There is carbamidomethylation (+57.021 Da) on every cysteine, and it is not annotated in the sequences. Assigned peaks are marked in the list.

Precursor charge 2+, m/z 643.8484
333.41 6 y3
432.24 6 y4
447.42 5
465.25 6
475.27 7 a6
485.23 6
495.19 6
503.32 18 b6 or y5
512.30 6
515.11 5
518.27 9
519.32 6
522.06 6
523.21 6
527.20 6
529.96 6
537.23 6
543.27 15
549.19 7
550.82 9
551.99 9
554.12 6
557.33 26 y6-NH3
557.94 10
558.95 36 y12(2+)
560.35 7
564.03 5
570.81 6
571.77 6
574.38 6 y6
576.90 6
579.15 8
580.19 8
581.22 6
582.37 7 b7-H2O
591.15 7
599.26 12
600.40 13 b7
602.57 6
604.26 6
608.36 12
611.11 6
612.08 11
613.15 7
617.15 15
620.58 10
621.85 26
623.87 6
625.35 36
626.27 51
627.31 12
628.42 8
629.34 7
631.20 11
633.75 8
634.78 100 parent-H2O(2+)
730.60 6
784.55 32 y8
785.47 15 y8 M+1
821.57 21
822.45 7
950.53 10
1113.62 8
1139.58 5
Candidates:
  GLAGGM[+15.9949]PLAAVTGR [possible]
  GIAGGM[+15.9949]PLAAVTGR [possible]
Precursor neutral mass: 1285.682 Da

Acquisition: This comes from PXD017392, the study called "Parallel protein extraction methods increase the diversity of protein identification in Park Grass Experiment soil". Proteins were subjected to digestion with trypsin. Recorded on LTQ Orbitrap. Fragment m/z values are accurate only to about 0.5.